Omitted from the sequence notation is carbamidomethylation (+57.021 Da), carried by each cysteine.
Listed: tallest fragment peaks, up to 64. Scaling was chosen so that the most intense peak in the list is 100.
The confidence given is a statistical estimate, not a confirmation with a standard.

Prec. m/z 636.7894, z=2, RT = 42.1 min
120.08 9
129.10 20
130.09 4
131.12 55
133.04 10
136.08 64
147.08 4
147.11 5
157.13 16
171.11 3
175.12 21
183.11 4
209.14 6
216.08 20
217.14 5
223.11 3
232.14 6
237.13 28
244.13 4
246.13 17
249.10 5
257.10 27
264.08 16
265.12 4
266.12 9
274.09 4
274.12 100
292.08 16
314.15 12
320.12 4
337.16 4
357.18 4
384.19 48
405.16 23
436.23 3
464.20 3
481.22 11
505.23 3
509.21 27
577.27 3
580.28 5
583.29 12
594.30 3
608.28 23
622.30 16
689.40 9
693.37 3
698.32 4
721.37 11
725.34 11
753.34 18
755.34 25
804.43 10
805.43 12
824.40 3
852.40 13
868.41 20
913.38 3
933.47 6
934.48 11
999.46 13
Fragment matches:
| m/z | ion |
|---|---|
| 384.19 | y(3)+ |
| 583.29 | y(5)+ |
| 698.32 | y(6)+ |
| 755.34 | y(7)+ |
| 868.41 | y(8)+ |
| 999.46 | y(9)+ |
| 274.12 | b(2)+ |
| 405.16 | b(3)+ |
| 246.13 | a(2)+ |
| 337.16 | int AQH |
| 357.18 | int LGDA |
| 436.23 | int AQHV |
| 133.04 | imm C(cam) |
Candidate sequences:
- ICMLGDAQHVE (99%)
Chemical formula: C52H85N15O18S2 | Monoisotopic mass: 1271.5638 Da | Error: +0.3 ppm | Explained intensity: 33% | Precursor neutral mass: 1271.564 Da

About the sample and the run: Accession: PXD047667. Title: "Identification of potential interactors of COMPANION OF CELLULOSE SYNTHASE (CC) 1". The sample material stems from Arabidopsis thaliana. Sample details: material: seedlings; time: 10 days growth; medium: liquid half-strength Murashige and Skoog with 1% sucrose; extract: microsomal fraction, anti-GFP immunoprecipitation. enzyme=trypsin. Tandem mass spectra were obtained on Q Exactive HF by means of HCD fragmentation.